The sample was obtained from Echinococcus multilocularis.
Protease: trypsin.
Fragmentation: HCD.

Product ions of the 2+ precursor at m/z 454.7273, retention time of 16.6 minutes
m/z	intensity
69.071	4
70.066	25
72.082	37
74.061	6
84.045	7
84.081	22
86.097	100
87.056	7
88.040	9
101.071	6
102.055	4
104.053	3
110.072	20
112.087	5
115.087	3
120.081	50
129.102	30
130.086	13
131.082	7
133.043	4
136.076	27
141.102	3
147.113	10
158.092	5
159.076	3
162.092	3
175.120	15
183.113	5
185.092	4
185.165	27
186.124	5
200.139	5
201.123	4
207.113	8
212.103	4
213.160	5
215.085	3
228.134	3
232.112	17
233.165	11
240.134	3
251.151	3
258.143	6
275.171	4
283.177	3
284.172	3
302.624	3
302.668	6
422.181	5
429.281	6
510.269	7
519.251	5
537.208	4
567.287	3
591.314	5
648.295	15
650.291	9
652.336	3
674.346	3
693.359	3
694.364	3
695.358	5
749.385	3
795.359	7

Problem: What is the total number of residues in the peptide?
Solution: Residue count: 7.

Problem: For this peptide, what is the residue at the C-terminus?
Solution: R, arginine.

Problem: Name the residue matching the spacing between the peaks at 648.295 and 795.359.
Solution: Spacing 147.064 -> phenylalanine (F), residue mass 147.068.

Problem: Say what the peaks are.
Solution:
y1+ +R	175.120
y4+ +NTE	519.251
y5+ +E	648.295
y6+ +F	795.359
y1-NH3+	158.092
a2+	233.165
Imm-T	74.061
Imm-E-H2O	84.045
Imm-L/I	86.097
Imm-N	87.056
Imm-E	102.055
Imm-R-NH3	112.087
Imm-F	120.081

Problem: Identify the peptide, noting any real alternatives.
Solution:
- IFENTER (0.95)

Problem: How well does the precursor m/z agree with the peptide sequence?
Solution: Calc. m/z 454.7272, error +0.1 ppm.